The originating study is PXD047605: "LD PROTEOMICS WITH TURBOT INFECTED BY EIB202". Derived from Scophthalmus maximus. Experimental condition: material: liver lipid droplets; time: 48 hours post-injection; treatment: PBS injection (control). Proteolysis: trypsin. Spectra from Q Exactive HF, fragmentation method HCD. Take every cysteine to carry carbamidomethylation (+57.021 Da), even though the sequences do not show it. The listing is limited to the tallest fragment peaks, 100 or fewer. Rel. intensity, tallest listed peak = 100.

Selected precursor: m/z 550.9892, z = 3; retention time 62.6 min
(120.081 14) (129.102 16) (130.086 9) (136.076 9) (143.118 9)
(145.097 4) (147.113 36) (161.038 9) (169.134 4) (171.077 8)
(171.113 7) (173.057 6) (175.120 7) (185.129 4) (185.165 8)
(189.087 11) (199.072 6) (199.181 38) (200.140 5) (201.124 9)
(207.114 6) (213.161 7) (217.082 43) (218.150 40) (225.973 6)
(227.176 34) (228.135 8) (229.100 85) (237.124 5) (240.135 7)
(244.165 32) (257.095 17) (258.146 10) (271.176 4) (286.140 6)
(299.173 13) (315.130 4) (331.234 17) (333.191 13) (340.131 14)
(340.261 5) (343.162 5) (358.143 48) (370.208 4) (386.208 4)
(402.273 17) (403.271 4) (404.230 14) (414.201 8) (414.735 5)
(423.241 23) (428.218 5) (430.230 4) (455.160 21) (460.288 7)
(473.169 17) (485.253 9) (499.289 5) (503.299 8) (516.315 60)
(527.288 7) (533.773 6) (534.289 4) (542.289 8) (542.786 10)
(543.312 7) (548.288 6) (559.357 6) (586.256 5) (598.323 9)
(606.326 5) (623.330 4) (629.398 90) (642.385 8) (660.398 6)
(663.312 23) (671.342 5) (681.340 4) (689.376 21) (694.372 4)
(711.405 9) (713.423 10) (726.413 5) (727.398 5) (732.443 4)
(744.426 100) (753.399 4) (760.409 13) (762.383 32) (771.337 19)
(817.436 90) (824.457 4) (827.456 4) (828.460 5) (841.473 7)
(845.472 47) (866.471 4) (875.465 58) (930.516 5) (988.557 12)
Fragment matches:
m/z 147.113: y1
m/z 244.165: y2
m/z 430.230: y4
m/z 543.312: y5
m/z 642.385: y6
m/z 713.423: y7
m/z 841.473: y8
m/z 228.135: b2
m/z 428.218: b4
m/z 711.405: b7
m/z 129.102: y1-H2O
m/z 130.086: y1-NH3
m/z 824.457: y8-NH3
m/z 623.330: b6-NH3
m/z 694.372: b7-NH3
m/z 200.140: a2
Proposed sequence: INEAIVAVQAVIADPK - good, 90%
Formula: C74H127N19O23
Theoretical neutral mass: 1649.9352 Da
Mass error: +6.4 ppm
Neutral mass: 1649.946 Da
Order not shown by the fragments: I1-N2, E3-A4, I5-A7, A13-D14